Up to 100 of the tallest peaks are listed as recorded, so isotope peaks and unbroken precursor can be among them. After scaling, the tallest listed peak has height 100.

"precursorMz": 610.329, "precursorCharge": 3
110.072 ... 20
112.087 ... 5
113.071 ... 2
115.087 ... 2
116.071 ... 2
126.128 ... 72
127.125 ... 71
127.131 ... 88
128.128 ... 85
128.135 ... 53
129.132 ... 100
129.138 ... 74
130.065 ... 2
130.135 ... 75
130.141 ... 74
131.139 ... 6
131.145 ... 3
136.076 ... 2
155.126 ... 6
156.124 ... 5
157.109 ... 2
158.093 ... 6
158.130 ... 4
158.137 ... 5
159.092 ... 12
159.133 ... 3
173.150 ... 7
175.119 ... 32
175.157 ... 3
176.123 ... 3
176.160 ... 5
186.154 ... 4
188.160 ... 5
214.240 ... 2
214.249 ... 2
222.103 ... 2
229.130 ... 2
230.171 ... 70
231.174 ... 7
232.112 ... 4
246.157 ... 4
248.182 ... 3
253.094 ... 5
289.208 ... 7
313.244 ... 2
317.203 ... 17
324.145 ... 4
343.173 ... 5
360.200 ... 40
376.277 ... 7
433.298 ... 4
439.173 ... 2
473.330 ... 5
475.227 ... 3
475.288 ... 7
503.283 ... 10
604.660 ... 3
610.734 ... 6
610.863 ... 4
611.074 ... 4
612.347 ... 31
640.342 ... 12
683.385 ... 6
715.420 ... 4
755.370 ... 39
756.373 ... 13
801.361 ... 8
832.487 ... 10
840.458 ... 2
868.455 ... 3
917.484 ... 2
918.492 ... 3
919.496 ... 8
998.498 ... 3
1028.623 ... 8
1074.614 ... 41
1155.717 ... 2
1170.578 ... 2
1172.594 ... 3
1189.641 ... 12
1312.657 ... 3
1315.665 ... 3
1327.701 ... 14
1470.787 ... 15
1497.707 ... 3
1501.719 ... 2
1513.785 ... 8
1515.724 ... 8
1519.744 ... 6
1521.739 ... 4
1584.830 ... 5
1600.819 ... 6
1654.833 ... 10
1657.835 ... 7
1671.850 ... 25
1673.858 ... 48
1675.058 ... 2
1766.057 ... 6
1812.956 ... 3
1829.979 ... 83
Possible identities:
1. [TMT6plex]-SWHDIEK[TMT6plex]DNAR [secure]
Intensity explained: 73%
Bond coverage: 10 of 10
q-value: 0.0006
Protein: Protein transport protein Sec23B (SEC23B, Q15437)
Residues: 314-324
Stretches of unproven order: none
Peak assignments: 110.072: H immonium, 112.087: R-NH3 immonium, 126.128: reporter, 127.125: reporter, 127.131: reporter, 128.128: reporter, 128.135: reporter, 129.132: reporter, 129.138: reporter, 130.135: reporter, 130.141: reporter, 131.139: reporter, 131.145: reporter, 157.109: y1-H2O, 158.093: y1-NH3, 159.092: W immonium, 175.119: y1, 176.123: y1 13C, 229.130: y2-NH3, 230.171: intact tag, 231.174: intact tag 13C, 246.157: y2, 253.094: internal-HD, 289.208: a1, 317.203: b1, 324.145: internal-WH, 343.173: y3-NH3, 360.200: y3, 439.173: internal-WHD, 475.227: y4, 475.288: a2, 503.283: b2, 604.660: p-NH3(3+), 612.347: a3, 640.342: b3, 715.420: internal-DIEK[TMT6plex], 755.370: b4, 756.373: b4 13C, 832.487: y5, 840.458: a5, 868.455: b5, 1074.614: y7, 1189.641: y8

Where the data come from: The sample material stems from Homo sapiens. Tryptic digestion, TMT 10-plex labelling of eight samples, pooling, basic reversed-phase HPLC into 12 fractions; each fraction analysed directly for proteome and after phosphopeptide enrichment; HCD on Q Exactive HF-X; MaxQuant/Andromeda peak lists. Recorded for this sample: strain: iPSC line with NKX2-1 GFP and SFTPC tdTomato reporters; material: iPSC-derived alveolar epithelial type 2 cells; genotype: doxycycline-inducible KRAS G12D in AAVS1; extract: whole proteome; tmt mix: doxycycline vs vehicle. Protease used: trypsin. Source instrument: Q Exactive HF-X. The software merged each recognised isotope cluster into one peak at charge 1.